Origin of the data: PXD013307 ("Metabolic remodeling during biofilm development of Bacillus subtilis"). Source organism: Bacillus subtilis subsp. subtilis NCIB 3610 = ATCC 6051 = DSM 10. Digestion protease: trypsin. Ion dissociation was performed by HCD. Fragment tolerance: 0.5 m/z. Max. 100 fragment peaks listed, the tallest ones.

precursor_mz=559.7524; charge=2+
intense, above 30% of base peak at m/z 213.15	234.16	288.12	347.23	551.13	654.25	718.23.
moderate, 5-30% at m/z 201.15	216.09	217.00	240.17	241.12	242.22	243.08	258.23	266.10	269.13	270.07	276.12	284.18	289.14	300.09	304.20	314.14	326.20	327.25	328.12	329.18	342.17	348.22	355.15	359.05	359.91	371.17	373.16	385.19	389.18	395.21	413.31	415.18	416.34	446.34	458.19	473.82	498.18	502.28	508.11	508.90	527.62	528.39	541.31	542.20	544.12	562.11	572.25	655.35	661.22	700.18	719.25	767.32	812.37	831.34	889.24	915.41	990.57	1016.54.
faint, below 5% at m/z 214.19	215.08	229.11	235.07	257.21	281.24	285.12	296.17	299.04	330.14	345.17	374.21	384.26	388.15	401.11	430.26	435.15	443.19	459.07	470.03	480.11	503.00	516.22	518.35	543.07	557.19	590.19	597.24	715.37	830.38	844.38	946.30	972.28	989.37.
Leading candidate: DGDIGVM[Oxidation]MHK (confidence 75%) / DGDIGVMM[Oxidation]HK (confidence 20%)
Precursor neutral mass: 1117.490 Da
Fragment matches, taking the likeliest candidate: y2 = 284.18, y3 = 415.18, y4 = 562.11, y5 = 661.22, y6 = 718.23, y6(2+) = 359.91, y7 = 831.34, y7(2+) = 416.34, y8(2+) = 473.82, b3 = 288.12, b4 = 401.11, b5 = 458.19, b6 = 557.19, b9 = 972.28, y2-H2O = 266.10, y4-H2O = 544.12, b3-H2O = 270.07, a4 = 373.16, precursor-H2O(2+) = 551.13, b5 M+1 = 459.07, y6 M+1 = 719.25